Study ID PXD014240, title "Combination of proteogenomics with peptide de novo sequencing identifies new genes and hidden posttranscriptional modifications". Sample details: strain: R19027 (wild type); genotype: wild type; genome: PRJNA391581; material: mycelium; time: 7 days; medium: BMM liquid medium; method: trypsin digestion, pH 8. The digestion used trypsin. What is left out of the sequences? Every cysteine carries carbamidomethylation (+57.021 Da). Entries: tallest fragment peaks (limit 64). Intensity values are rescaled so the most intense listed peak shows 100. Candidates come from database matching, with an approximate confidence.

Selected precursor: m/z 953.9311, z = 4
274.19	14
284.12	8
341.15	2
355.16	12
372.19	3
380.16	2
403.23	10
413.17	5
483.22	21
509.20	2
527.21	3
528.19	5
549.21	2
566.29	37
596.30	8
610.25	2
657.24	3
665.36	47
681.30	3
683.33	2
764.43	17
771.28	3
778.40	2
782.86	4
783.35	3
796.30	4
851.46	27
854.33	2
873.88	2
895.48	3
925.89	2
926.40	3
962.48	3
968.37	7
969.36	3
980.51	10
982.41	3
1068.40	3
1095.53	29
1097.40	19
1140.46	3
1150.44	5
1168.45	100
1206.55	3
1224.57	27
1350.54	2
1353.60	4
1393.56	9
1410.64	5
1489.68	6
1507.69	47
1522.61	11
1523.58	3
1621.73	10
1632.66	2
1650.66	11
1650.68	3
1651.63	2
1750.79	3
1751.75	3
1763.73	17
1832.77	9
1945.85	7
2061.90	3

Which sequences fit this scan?
  DAQGTHADGDEAPQEQISLVEGGPGEEDESVVYEVR (confidence 99%)

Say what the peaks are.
[(1168.45, "b(12)"), (1507.69, "y(13)"), (665.36, "y(5)"), (566.29, "y(4)"), (1095.53, "y(9)"), (1224.57, "y(10)"), (851.46, "y(7)"), (483.22, "int. PQEQ"), (1097.40, "b(11)"), (1763.73, "b(17)"), (764.43, "y(6)"), (274.19, "y(2)"), (355.16, "int. PQE"), (1522.61, "b(15)"), (1650.66, "b(16)"), (980.51, "y(8)"), (403.23, "y(3)"), (1621.73, "y(15)"), (1832.77, "b(18)-H2O"), (1393.56, "b(14)"), (284.12, "int. PGE"), (596.30, "int. PQEQI"), (968.37, "b(10)"), (1945.85, "b(19)-H2O"), (1489.68, "y(13)-H2O"), (528.19, "int. PGEED"), (413.17, "int. DEAP"), (1150.44, "b(12)-H2O"), (1410.64, "y(12)"), (1353.60, "y(11)"), (782.86, "y(14) 2+"), (1206.55, "y(10)-H2O"), (1750.79, "y(16)"), (681.30, "b(7)"), (962.48, "y(8)-H2O"), (1140.46, "a(12)"), (657.24, "int. PGEEDE"), (1632.66, "b(16)-H2O"), (925.89, "b(18) 2+"), (549.21, "b(11) 2+"), (341.15, "b(7) 2+"), (610.25, "b(6)")]

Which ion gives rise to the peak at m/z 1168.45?
m/z 1168.45 is assigned as b(12), that is, the first 12 residues (DAQGTHADGDEA), charge 1+.

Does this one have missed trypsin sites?
It has none.

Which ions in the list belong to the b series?
b6, b7, b10, b11, b12, b14, b15, b16, b17 and b18.